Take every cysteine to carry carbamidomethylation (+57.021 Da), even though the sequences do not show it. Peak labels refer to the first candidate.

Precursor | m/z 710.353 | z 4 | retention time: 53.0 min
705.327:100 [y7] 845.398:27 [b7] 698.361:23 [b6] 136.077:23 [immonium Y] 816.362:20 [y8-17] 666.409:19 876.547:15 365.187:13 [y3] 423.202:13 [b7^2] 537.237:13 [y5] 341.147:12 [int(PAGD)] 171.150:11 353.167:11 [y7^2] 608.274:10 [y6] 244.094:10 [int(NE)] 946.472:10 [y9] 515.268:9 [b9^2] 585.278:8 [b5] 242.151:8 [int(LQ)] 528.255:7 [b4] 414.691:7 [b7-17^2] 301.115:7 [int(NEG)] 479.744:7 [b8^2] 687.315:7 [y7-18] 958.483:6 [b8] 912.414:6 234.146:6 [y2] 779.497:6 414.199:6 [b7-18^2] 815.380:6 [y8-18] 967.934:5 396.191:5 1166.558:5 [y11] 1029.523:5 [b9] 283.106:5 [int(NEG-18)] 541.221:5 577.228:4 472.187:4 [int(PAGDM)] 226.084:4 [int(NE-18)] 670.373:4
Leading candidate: NRQEGLM(ox)IASSLLNEGYLQPAGDMSK
Confidence: 99%
Other candidates: none found
Modifications: oxidation on M7; Chemical formula: C119H196N34O42S2; Calculated monoisotopic mass: 2837.3688 Da; Species: Homo sapiens; Neutral mass: 2837.383 Da

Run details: The sample was prepared from Homo sapiens. Proteolysis was carried out with trypsin. The fragments were produced by HCD.